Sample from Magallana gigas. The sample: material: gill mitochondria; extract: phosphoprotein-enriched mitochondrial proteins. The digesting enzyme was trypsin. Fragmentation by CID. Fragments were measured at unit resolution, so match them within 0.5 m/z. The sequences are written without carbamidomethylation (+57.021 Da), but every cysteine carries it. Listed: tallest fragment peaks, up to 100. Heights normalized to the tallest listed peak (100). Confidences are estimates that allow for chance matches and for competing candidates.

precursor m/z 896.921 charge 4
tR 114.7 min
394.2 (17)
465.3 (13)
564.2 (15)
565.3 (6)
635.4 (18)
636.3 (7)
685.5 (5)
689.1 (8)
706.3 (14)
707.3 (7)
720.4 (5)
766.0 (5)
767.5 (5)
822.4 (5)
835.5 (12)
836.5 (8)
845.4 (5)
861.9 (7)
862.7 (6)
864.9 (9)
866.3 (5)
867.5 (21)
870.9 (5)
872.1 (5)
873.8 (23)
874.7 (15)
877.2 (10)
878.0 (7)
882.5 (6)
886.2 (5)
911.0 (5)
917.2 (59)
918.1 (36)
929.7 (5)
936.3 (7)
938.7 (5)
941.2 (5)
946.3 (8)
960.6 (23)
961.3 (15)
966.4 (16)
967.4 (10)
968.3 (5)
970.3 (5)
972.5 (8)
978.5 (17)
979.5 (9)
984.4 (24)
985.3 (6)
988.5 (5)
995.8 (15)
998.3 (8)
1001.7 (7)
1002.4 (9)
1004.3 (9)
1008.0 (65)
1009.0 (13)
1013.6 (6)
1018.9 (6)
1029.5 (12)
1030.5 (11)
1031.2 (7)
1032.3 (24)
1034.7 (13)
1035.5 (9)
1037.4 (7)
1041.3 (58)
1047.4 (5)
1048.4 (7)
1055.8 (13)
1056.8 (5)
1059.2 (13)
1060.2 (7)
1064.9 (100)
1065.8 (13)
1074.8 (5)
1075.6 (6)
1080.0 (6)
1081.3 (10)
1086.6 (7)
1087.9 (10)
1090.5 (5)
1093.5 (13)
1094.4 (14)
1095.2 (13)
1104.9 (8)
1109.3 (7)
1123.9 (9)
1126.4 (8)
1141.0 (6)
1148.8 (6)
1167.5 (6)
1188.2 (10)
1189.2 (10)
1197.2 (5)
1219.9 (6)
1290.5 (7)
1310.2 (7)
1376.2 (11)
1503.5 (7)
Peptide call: WIDVHDPATNEVVTRVPESTQDEMEAAVASCK
Assignment confidence: 99%
Modifications: only the fixed ones
Calculated mass: 3583.6559 Da
Intensity explained: 46%
Bonds covered: 13 of 31
Measured neutral mass: 3583.655 Da
Residues the ladder does not order: W1-V12, V13-T14, P17-T20, D22-E23, S30-K32
Annotation: 394.2 y3 | 465.3 y4 | 564.2 y5 | 565.3 y5 isotope | 635.4 y6 | 636.3 y6 isotope | 706.3 y7 | 707.3 y7 isotope | 835.5 y8 | 836.5 y8 isotope | 867.5 b15 2+ | 877.2 y16 2+ | 917.2 b16 2+ | 960.6 b25 3+ | 966.4 y9 | 967.4 y9 isotope | 984.4 b26 3+ | 1004.3 y18 2+ | 1008.0 b27 3+ | 1041.3 b28 3+ | 1064.9 b29 3+ or b19-H2O 2+ | 1104.9 y20 2+ | 1123.9 b20 2+ | 1188.2 b21 2+ | 1310.2 b23 2+